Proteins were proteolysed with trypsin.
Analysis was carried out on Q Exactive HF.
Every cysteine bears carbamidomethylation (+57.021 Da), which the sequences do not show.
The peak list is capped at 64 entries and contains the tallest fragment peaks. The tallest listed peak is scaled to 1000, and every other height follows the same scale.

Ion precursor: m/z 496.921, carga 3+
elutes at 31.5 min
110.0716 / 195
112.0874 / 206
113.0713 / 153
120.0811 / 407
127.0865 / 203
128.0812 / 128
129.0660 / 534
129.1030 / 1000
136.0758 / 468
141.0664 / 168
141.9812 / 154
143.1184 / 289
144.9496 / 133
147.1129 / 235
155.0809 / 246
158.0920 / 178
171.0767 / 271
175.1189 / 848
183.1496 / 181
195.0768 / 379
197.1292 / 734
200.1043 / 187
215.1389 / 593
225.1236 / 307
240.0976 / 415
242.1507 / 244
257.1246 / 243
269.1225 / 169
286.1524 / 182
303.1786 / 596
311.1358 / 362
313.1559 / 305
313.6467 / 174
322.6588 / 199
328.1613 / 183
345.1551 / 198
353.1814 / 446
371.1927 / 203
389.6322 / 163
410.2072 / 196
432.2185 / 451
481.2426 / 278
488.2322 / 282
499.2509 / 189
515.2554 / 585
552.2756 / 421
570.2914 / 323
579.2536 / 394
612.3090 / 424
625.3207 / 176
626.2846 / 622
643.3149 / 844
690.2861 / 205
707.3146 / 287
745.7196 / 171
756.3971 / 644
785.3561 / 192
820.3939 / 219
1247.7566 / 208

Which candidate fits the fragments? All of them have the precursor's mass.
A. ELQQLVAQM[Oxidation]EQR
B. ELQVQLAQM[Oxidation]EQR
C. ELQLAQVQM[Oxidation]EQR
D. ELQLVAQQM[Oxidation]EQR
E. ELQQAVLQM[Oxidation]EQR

E, ELQQAVLQM[Oxidation]EQR. b and y ions matched in the spectrum: 7 for A, 6 for B, 6 for C, 6 for D and 9 for E.

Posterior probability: 0.99
Ion assignments: y1 at 175.12, y5-CH4SO at 643.31, y6-CH4SO at 756.40, y2 at 303.18, a2 at 215.14, y4-CH4SO at 515.26, y3 at 432.22, b3-H2O at 353.18, b5-H2O at 552.28, y4 at 579.25, b5 at 570.29, b2-H2O at 225.12, y5 at 707.31, b4-H2O at 481.24, y6 at 820.39, imm(R-NH3) at 112.09, y5-NH3 at 690.29, b3 at 371.19, y5-H2O^2 at 345.16, b4 at 499.25, internal-QQA at 328.16, y2-NH3 at 286.15, y1-NH3 at 158.09